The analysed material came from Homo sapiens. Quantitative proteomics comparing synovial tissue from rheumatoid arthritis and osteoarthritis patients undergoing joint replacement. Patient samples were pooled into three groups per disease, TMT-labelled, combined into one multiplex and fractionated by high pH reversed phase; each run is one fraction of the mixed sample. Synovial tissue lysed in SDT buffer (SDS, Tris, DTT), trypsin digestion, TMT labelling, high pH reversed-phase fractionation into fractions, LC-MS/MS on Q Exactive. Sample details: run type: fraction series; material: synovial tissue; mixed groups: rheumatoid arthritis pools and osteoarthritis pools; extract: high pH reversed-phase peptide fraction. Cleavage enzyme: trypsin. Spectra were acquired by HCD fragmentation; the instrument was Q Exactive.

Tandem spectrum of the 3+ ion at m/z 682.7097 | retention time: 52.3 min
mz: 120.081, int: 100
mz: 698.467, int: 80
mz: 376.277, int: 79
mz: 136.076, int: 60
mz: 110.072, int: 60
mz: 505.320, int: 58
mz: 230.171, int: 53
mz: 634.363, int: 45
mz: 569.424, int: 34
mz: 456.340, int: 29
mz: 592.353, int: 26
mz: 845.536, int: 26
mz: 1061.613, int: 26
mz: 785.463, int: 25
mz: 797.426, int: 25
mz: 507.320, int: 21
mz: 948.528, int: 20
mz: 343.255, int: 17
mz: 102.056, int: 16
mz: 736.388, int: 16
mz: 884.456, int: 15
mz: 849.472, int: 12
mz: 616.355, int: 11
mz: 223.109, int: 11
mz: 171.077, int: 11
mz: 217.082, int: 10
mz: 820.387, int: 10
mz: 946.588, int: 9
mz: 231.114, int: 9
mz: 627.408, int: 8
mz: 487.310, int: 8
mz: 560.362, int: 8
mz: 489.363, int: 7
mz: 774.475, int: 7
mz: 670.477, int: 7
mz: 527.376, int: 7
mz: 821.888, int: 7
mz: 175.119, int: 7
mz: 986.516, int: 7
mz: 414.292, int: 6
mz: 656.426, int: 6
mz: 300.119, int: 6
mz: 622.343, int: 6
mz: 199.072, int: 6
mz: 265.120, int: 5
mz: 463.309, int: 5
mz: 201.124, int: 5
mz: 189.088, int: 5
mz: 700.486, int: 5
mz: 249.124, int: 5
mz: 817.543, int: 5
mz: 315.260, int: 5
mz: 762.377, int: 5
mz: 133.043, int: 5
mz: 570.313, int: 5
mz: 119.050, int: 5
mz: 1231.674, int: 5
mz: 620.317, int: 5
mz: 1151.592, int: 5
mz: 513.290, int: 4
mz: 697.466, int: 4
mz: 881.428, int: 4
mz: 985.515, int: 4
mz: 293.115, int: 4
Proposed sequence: [TMT6plex]-LLLEFTDTSYEEK[TMT6plex]
Assignment confidence: very strong, 99%
Mods: a TMT 6/10/11-plex tag on the N-terminus and a TMT 6/10/11-plex tag on K13; Theoretical neutral mass: 2045.0974 Da; Precursor error: +4.8 ppm; Cleavages seen: 12 of 12; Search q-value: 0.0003; Organism: Homo sapiens; Observed mass: 2045.107 Da
Fragment assignments: 120.081 = immonium F | 698.467 = b4 | 376.277 = y1 | 136.076 = immonium Y | 505.320 = y2 | 230.171 = intact tag | 634.363 = y3 | 569.424 = b3 | 456.340 = b2 | 845.536 = b5 | 1061.613 = b7 | 797.426 = y4 | 343.255 = b1 | 102.056 = immonium E | 884.456 = y5 | 616.355 = y3-H2O | 171.077 = int TS-H2O | 217.082 = int TD | 946.588 = b6 | 231.114 = int FT-H2O | 487.310 = y2-H2O | 670.477 = a4 | 199.072 = int TD-H2O | 265.120 = int YE-CO | 189.088 = int TS | 249.124 = int FT | 817.543 = a5 | 315.260 = a1 | 1231.674 = b9-H2O | 985.515 = y6 | 293.115 = int YE
Probably co-isolated: [TMT6plex]-AIIEEYLHLNDMK[TMT6plex], 3+, precursor 683.05. Ions: 414.292 = b2 | 507.320 = y2 | 527.376 = b3 | 622.343 = y3 | 736.388 = y4 | 785.463 = b5 | 849.472 = y5 | 948.528 = b6